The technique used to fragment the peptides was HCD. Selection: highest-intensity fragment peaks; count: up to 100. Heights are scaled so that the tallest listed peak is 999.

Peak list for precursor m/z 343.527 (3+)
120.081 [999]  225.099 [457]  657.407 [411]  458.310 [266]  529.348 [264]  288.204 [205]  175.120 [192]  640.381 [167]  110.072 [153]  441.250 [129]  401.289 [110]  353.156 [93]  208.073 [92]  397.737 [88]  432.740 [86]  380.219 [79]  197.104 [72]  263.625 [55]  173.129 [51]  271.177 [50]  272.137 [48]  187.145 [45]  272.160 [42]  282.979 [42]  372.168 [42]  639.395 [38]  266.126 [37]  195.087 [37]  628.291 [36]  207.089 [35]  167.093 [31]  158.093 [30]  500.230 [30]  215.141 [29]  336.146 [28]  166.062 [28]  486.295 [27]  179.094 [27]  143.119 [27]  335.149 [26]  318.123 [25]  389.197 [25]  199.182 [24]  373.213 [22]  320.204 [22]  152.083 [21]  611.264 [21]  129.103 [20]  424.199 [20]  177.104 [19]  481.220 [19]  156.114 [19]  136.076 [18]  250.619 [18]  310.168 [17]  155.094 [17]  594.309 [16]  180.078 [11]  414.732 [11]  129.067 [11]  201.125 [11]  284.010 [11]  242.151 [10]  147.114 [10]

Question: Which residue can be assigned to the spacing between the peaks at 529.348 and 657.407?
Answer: The spacing comes out at 128.059. That corresponds to glutamine (Q), residue mass 128.059.

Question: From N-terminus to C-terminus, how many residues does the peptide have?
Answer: The peptide is 9 residues long.

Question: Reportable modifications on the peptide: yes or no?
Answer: None.

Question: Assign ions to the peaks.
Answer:
- 175.120: y1
- 288.204: y2
- 401.289: y3
- 458.310: y4
- 529.348: y5
- 657.407: y6
- 397.737: y7^2+
- 441.250: y8^2+
- 372.168: b3
- 500.230: b4
- 250.619: b4^2+
- 628.291: b6
- 158.093: y1-NH3
- 271.177: y2-NH3
- 640.381: y6-NH3
- 432.740: y8-NH3^2+
- 611.264: b6-NH3
- 129.067: int(AG)
- 197.104: int(SH-CO)
- 207.089: int(SH-H2O)
- 225.099: int(SH)
- 242.151: int(AGL)
- 266.126: int(HQ)
- 335.149: int(SHQ-H2O)
- 353.156: int(SHQ)
- 424.199: int(SHQA)
- 110.072: Imm-H
- 120.081: Imm-F

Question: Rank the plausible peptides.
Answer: FSHQAGLIR - near certain

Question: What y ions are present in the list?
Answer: y1, y2, y3, y4, y5, y6, y7 and y8.

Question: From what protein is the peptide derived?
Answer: Zinc finger protein 133 (ZNF133, P52736), residues 531 to 539.

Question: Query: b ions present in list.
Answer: b3, b4 and b6.

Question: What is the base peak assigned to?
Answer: m/z 120.081 is labelled Imm-F, which refers to the immonium ion of phenylalanine.